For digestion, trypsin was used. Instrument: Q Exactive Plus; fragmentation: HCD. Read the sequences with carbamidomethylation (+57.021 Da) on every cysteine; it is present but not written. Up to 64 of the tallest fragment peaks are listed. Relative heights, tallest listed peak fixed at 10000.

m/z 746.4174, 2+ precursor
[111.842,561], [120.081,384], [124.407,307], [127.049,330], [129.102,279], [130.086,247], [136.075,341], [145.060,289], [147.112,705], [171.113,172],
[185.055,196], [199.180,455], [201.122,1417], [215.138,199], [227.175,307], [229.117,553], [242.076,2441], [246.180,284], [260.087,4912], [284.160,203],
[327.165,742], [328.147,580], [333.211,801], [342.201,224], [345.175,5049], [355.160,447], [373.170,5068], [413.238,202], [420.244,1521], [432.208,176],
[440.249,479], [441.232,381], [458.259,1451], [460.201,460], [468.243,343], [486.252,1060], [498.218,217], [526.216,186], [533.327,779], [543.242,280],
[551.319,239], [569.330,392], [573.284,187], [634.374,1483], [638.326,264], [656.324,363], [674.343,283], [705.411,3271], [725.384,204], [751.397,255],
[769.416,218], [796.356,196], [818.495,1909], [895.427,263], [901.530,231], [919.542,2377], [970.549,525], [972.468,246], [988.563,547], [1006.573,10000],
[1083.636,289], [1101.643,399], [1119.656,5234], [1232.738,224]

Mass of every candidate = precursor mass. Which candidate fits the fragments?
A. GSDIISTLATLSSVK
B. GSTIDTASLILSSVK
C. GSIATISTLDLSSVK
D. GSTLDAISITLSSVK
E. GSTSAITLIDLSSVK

Candidate A.

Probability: 99%
Ion assignments:
mz,ion
127.049,b2-H2O
129.102,y1-H2O
130.086,y1-NH3
145.060,b2
147.112,y1
199.180,internal II-CO
201.122,internal IS
215.138,internal TL
227.175,internal II
229.117,internal DI
242.076,b3-H2O
246.180,y2
260.087,b3
333.211,y3
342.201,internal DII
345.175,a4
355.160,b4-H2O
373.170,b4
420.244,y4
458.259,a5
468.243,b5-H2O
486.252,b5
533.327,y5
573.284,b6
634.374,y6
656.324,b7-H2O
705.411,y7
818.495,y8
901.530,y9-H2O
919.542,y9
988.563,y10-H2O
1006.573,y10
1101.643,y11-H2O
1119.656,y11
1232.738,y12